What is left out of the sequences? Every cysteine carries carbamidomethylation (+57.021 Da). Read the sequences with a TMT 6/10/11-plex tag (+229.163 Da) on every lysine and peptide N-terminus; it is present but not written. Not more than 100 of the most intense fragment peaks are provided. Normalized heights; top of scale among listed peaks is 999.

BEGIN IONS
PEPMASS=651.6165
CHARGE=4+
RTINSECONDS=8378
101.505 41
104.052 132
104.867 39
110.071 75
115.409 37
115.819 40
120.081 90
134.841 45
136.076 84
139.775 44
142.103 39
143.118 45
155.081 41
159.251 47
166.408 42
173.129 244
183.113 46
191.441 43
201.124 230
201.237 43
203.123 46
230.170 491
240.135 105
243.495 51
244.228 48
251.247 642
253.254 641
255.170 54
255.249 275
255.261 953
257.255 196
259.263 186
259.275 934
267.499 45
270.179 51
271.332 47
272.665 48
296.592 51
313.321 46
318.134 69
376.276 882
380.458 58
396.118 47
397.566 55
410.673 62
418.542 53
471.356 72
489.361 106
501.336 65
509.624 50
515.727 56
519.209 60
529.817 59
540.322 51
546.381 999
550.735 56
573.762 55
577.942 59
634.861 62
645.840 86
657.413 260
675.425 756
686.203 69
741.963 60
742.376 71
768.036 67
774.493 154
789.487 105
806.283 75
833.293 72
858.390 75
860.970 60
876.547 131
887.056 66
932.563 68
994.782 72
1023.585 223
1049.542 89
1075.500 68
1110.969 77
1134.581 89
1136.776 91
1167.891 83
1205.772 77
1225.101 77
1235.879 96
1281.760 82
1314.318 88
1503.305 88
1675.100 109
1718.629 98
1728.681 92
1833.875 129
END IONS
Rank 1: SKDFSPFMSSGVTVEGIK (90%)
Modifications: only the fixed ones
Chemical formula: C109[13C]12H194N23[15N]3O34S
Theoretical neutral mass: 2602.4285 Da
Precursor error: +3.2 ppm
Share of listed intensity explained: 32%
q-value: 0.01
Species: Mytilus galloprovincialis
Identified fragments:
376.28 y1+
489.36 y2+
546.38 y3+
675.43 y4+
774.49 y5+
789.49 b3+
1023.59 b5+
657.41 y4-H2O+
1049.54 b16-NH3++
104.05 immonium M
120.08 immonium F
230.17 intact tag

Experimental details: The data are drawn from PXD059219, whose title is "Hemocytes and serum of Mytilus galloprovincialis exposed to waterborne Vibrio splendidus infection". Taxonomy: Mytilus galloprovincialis. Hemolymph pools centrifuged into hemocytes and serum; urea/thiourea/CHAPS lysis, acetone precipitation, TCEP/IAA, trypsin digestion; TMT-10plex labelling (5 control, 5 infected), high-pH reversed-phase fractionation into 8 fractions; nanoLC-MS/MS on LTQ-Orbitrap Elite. Experimental condition: run type: fraction series; material: hemocytes; tmt mix: 5 control and 5 Vibrio splendidus infected pools; fraction: high pH fraction 7. enzyme=trypsin. These spectra were measured on LTQ Orbitrap Elite.